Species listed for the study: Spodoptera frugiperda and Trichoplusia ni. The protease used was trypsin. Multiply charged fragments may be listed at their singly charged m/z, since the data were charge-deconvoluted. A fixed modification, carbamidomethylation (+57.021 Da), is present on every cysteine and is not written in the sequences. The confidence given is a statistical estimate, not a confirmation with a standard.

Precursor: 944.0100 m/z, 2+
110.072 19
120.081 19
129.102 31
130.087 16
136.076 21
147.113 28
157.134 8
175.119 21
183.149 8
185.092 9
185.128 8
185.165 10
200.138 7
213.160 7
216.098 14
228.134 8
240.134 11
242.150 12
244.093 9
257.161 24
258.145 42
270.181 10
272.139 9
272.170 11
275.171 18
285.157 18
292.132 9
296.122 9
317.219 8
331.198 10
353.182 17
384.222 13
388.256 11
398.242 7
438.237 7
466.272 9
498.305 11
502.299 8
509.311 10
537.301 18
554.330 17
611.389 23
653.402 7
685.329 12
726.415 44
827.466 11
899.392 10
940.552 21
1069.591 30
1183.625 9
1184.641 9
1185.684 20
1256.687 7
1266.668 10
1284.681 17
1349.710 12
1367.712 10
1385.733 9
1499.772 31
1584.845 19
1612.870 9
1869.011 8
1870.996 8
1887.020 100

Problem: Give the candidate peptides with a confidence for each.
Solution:
1. RDILIDTIENTTNIQK | high

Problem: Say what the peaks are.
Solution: y1+ = 147.113, y2+ = 275.171, y3+ = 388.256, y4+ = 502.299, b2+ = 272.139, b4+ = 498.305, b5+ = 611.389, b6+ = 726.415, b7+ = 827.466, b8+ = 940.552, b9+ = 1069.591, b10+ = 1183.625, b11+ = 1284.681, b12+ = 1385.733, b13+ = 1499.772, b14+ = 1612.870, y1-H2O+ = 129.102, y1-NH3+ = 130.087, y2-H2O+ = 257.161, y2-NH3+ = 258.145, b11-H2O+ = 1266.668, b12-H2O+ = 1367.712, a11+ = 1256.687, prec+ = 1887.020

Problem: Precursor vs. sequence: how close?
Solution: -2.9 ppm, based on a calculated m/z of 944.0127.

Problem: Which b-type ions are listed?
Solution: b2, b4, b5, b6, b7, b8, b9, b10, b11, b12, b13 and b14.

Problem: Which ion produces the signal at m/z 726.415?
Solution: That's b6+ at m/z 726.415, in other words the first 6 residues (RDILID), charge 1+.